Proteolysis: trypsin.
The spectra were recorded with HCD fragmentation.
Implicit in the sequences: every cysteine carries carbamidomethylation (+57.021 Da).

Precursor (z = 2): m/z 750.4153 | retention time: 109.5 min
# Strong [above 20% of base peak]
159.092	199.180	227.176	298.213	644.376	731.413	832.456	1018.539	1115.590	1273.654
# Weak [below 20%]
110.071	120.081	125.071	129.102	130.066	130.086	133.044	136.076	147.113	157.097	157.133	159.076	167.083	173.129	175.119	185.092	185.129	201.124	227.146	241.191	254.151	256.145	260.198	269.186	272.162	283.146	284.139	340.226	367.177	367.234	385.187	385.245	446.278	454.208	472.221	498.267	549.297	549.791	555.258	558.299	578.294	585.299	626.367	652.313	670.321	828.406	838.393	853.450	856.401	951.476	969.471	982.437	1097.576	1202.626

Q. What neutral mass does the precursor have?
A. (m/z − 1.00728) × 2 = 1498.816 Da.

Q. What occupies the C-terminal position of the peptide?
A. That is lysine (K).

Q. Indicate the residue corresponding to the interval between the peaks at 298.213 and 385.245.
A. gap=87.032; residue=serine (S); residue mass=87.032

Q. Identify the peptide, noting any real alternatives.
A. LLASPWTSPTWLK
Certainty: 99%

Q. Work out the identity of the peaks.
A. 129.10 y1-H2O, 130.09 y1-NH3, 147.11 y1, 157.10 internal SP-CO, 157.13 internal LA-CO, 159.08 internal AS, 159.09 imm(W), 167.08 internal SP-H2O, 185.09 internal SP, 185.13 internal LA, 199.18 a2, 227.18 b2, 254.15 internal LAS-H2O, 256.15 internal PW-CO, 260.20 y2, 272.16 internal LAS, 284.14 internal PW, 298.21 b3, 367.18 internal PWT-H2O, 367.23 b4-H2O, 385.19 internal PWT, 385.25 b4, 446.28 y3, 472.22 internal SPWT, 549.30 y9-H2O^2, 549.79 y9-NH3^2, 558.30 y9^2, 626.37 y5-H2O, 644.38 y5, 670.32 internal PWTSPT, 731.41 y6, 832.46 y7, 1018.54 y8, 1097.58 y9-H2O, 1115.59 y9, 1202.63 y10, 1273.65 y11